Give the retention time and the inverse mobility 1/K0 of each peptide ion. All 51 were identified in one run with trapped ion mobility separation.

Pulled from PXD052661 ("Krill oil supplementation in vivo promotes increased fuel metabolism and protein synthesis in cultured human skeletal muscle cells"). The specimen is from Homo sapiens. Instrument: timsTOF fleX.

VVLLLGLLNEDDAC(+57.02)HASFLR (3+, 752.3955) RT 53.6 min; 1/K0 = 0.920
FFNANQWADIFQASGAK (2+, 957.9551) RT 48.6 min; 1/K0 = 1.043
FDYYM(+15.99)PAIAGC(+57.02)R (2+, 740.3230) RT 27.0 min; 1/K0 = 0.902
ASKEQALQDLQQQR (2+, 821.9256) RT 13.2 min; 1/K0 = 0.958
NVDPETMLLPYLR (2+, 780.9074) RT 49.6 min; 1/K0 = 0.920
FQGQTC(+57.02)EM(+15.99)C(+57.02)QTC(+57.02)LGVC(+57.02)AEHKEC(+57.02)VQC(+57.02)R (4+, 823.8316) RT 15.3 min; 1/K0 = 0.907
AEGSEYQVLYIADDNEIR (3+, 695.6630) RT 35.7 min; 1/K0 = 0.882
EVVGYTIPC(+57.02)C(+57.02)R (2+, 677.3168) RT 22.6 min; 1/K0 = 0.881
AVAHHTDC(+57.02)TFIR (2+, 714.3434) RT 8.9 min; 1/K0 = 0.913
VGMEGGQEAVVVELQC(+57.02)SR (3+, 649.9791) RT 30.0 min; 1/K0 = 0.863
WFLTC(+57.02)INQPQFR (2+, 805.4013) RT 41.2 min; 1/K0 = 0.946
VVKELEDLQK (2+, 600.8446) RT 15.6 min; 1/K0 = 0.859
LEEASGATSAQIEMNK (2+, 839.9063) RT 25.0 min; 1/K0 = 0.976
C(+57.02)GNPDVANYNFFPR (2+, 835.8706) RT 32.1 min; 1/K0 = 0.964
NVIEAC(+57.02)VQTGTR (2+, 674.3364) RT 16.8 min; 1/K0 = 0.860
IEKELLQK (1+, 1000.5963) RT 13.7 min; 1/K0 = 1.274
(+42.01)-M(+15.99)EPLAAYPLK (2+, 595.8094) RT 34.2 min; 1/K0 = 0.882
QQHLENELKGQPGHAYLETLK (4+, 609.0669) RT 20.6 min; 1/K0 = 0.886
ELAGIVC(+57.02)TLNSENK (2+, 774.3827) RT 28.7 min; 1/K0 = 0.934
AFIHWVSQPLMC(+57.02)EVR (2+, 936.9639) RT 36.5 min; 1/K0 = 1.053
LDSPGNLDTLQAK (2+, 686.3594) RT 22.6 min; 1/K0 = 0.900
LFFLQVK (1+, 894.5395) RT 37.1 min; 1/K0 = 1.257
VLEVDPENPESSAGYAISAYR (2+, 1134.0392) RT 34.6 min; 1/K0 = 1.118
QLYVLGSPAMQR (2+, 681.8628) RT 28.2 min; 1/K0 = 0.900
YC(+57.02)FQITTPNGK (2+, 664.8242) RT 24.9 min; 1/K0 = 0.872
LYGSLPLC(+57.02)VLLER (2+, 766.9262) RT 50.7 min; 1/K0 = 0.944
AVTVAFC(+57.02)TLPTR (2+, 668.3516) RT 30.0 min; 1/K0 = 0.885
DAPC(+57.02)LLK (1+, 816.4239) RT 18.5 min; 1/K0 = 1.190
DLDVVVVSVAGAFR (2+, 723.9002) RT 53.6 min; 1/K0 = 0.973
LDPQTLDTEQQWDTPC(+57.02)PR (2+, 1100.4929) RT 29.6 min; 1/K0 = 1.092
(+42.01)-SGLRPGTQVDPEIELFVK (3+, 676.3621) RT 44.2 min; 1/K0 = 0.861
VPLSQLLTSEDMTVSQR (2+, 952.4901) RT 38.8 min; 1/K0 = 1.042
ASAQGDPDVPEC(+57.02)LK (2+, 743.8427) RT 17.8 min; 1/K0 = 0.917
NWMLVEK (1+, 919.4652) RT 25.1 min; 1/K0 = 1.253
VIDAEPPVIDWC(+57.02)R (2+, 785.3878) RT 35.9 min; 1/K0 = 0.929
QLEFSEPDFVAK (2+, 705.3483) RT 32.7 min; 1/K0 = 0.903
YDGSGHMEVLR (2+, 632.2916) RT 13.7 min; 1/K0 = 0.857
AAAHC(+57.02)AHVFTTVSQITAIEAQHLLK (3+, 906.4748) RT 36.4 min; 1/K0 = 1.039
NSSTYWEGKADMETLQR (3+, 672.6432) RT 22.4 min; 1/K0 = 0.864
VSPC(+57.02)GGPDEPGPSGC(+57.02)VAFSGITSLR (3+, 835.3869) RT 36.1 min; 1/K0 = 0.967
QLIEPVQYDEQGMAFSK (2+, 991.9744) RT 33.4 min; 1/K0 = 1.070
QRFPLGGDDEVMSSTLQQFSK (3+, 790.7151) RT 38.0 min; 1/K0 = 0.862
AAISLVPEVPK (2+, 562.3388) RT 31.3 min; 1/K0 = 0.858
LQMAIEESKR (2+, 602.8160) RT 13.0 min; 1/K0 = 0.872
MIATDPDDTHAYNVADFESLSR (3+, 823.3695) RT 33.8 min; 1/K0 = 0.868
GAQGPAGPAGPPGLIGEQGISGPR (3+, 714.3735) RT 29.5 min; 1/K0 = 0.893
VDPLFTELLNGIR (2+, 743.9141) RT 55.5 min; 1/K0 = 0.935
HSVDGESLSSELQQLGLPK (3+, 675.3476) RT 38.1 min; 1/K0 = 0.892
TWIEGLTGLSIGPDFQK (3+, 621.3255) RT 51.1 min; 1/K0 = 0.858
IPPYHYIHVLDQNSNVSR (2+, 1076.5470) RT 24.1 min; 1/K0 = 1.122
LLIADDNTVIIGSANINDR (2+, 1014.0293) RT 38.7 min; 1/K0 = 1.065